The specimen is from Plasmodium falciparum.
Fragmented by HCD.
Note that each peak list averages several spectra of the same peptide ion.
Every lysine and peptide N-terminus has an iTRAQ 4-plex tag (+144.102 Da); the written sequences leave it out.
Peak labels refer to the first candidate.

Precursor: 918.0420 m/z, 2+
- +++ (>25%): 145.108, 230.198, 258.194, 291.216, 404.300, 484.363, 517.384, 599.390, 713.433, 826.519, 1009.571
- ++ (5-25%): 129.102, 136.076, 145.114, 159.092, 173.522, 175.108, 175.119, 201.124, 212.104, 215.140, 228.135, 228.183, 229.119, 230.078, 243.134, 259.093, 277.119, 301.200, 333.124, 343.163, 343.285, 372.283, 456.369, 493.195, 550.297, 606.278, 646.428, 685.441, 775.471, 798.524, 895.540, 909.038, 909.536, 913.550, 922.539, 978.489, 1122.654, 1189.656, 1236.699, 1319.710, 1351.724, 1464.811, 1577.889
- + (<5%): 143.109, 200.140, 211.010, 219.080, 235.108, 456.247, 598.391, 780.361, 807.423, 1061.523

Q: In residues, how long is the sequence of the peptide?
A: The peptide has 13 residues.

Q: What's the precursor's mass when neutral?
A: Neutral mass: 1834.069 Da; formula: (m/z − 1.00728) × 2.

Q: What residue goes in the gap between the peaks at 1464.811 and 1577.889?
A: Gap: 113.078 | Match: leucine or isoleucine (L/I) | Residue mass: 113.084

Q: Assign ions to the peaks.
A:
- y1 +K, 291.216
- y2 +I, 404.300
- y3 +L, 517.384
- y4 +E, 646.428
- y5 +E, 775.471
- y6 +F, 922.539
- y7 +S, 1009.571
- y8 +I, 1122.654
- y9 +N, 1236.699
- y10 +D, 1351.724
- y11 +L, 1464.811
- y12 +I, 1577.889
- b1 +I, 258.194
- b3 +IL, 484.363
- b4 +D, 599.390
- b5 +N, 713.433
- b6 +I, 826.519
- b7 +S, 913.550
- b9 +FE, 1189.656
- b7-H2O, 895.540
- a1, 230.198
- a2, 343.285
- a3, 456.369
- a5, 685.441
- a6, 798.524
- precursor-H2O++, 909.038
- precursor-NH3++, 909.536
- internal NI-CO, 200.140
- internal IS, 201.124
- internal EL-CO, 215.140
- internal NI, 228.135
- internal LD, 229.119
- internal DN, 230.078
- internal SF, 235.108
- internal EL, 243.134
- internal EE, 259.093
- internal FE, 277.119
- internal LDN, 343.163
- internal ILDN, 456.247
- internal SFEE, 493.195
- tag ion, 145.108

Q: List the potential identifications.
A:
#1 IILDNISFEELIK (very high, 99%)

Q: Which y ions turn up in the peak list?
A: y1, y2, y3, y4, y5, y6, y7, y8, y9, y10, y11 and y12.

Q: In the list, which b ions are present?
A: b1, b3, b4, b5, b6, b7 and b9.

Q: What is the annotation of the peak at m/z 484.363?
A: m/z 484.363 represents b3, namely the first 3 residues (IIL), charge 1+.